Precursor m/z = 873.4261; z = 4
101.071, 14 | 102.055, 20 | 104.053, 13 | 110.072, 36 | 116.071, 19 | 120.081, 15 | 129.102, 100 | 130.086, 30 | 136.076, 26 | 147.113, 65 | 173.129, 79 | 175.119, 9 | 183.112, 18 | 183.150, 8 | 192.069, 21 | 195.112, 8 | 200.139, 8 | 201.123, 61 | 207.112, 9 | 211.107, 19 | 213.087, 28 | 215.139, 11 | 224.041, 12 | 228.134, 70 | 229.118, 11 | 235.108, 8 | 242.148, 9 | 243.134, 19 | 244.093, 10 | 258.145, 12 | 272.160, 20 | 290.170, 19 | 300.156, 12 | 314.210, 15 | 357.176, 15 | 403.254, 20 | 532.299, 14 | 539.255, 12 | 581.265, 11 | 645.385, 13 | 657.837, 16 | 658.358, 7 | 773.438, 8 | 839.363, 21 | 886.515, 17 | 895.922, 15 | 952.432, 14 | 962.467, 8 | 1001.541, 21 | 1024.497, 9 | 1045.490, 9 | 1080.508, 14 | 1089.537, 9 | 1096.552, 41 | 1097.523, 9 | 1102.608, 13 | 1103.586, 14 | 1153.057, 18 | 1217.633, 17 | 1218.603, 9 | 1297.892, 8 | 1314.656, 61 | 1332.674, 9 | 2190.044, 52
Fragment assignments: y1 +K (147.11), y2 +E(me) (290.17), y3 +L (403.25), y4 +E (532.30), y5 +L (645.39), y6 +Q (773.44), y7 +L (886.52), y8 +D (1001.54), y9 +T (1102.61), y10 +D (1217.63), y11 +P (1314.66), y11^2+ (657.84), b2 +LN (228.13), b3 +E (357.18), b5 +SH (581.27), b7 +EE (839.36), b8 +L (952.43), b9 +Q (1080.51), b15^2+ (895.92), b17^2+ +KE (1024.50), y1-H2O (129.10), y1-NH3 (130.09), y2-H2O (272.16), b2-NH3 (211.11), a2 (200.14), internal DL-CO (201.12), internal PD (213.09), internal EL-CO (215.14), internal DL (229.12), internal LQ (242.15), internal EL (243.13), internal NE (244.09), internal KE (258.15), imm. Q (101.07), imm. E (102.06), imm. M (104.05), imm. H (110.07)
Shortlist:
- LNESHEELQMTHDLLKEEPDTDLQLELE(me)K	fairly confident
Chemical formula: C149H240N38O56S; Calculated mass: 3489.6821 Da; Error: -2.0 ppm; Explained intensity: 65%; Bond coverage: 19 of 28; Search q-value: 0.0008; Taxon: Bacillus subtilis; Order taken from the database: L1-N2, S4-H5, M10-L15, K16-E17

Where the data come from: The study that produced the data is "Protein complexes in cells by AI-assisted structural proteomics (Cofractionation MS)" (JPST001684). The sample comes from Bacillus subtilis subsp. subtilis str. 168. The sample: strain: 168. The sample was digested using trypsin. Instrument = Q Exactive.